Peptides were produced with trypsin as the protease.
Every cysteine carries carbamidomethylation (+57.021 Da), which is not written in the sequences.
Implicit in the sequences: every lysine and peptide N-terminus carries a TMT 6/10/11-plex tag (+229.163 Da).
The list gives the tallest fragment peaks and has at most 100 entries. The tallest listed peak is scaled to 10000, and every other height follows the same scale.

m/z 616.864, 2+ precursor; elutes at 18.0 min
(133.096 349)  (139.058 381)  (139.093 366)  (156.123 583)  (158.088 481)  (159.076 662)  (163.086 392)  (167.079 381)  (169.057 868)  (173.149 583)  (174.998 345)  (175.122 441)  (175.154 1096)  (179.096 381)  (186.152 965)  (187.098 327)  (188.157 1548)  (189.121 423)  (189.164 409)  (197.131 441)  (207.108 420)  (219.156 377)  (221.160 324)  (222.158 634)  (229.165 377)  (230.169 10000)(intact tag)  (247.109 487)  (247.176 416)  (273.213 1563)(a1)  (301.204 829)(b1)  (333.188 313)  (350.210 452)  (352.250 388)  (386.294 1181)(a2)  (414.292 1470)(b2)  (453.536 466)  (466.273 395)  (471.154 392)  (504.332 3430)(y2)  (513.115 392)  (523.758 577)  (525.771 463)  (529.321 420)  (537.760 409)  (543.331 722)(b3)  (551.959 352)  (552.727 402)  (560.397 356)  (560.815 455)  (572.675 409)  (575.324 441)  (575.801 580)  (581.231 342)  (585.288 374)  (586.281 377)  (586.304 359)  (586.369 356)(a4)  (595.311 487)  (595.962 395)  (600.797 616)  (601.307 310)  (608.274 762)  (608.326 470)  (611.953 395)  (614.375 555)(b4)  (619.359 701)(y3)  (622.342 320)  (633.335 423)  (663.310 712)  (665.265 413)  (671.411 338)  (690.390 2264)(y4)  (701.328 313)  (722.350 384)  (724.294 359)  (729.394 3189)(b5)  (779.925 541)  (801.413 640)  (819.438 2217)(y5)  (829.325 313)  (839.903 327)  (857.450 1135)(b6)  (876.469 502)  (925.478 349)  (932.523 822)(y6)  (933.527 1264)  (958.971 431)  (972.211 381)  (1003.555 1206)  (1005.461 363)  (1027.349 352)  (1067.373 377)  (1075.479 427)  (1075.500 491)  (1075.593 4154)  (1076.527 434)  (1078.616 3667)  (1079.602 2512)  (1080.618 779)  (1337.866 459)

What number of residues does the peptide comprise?
It contains 7 residues.

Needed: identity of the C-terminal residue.
K (lysine).

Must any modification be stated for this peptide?
Nope.

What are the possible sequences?
1. AIEADQK - secure, 98%

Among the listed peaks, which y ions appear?
y2, y3, y4, y5 and y6.

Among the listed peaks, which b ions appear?
b1, b2, b3, b4, b5 and b6.

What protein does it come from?
Cysteine peptidase 3 (A0A8K1NY12, Haematococcus lacustris), residues 284 to 290; it is shared, with other genes numbering 1.

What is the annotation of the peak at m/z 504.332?
At m/z 504.332 the ion is y2, which denotes the last 2 residues (QK), charge 1+.